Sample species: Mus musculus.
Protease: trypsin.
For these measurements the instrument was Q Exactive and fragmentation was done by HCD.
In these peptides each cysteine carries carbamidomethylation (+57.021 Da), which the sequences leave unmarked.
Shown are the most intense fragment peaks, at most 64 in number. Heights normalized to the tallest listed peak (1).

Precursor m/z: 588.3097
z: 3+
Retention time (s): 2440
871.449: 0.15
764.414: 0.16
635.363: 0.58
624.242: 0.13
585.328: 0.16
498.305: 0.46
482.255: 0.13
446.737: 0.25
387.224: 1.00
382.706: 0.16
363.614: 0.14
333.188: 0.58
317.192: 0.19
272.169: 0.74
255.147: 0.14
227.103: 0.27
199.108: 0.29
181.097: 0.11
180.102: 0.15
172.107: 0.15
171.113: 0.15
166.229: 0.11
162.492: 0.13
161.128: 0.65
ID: LRVEHEQASQPTPE(+14.02)K - more likely than not / LRVEHEQASQPTPEK(+14.02) - less likely
Too few site-determining ions to place the modification firmly.
Source protein: Dystrobrevin alpha (Dtna, Q9D2N4) | Residues: 490-504 | Measured neutral mass: 1761.907 Da
Assigned peaks for the first candidate:
  171.113 int. PT-CO
  181.097 int. PT-H2O
  199.108 int. PT
  382.706 b(6)++
  387.224 y(3)+
  446.737 b(7)++
  482.255 b(8)++
  498.305 b(4)+
  585.328 y(5)+
  635.363 b(5)+
  764.414 b(6)+
  871.449 y(8)+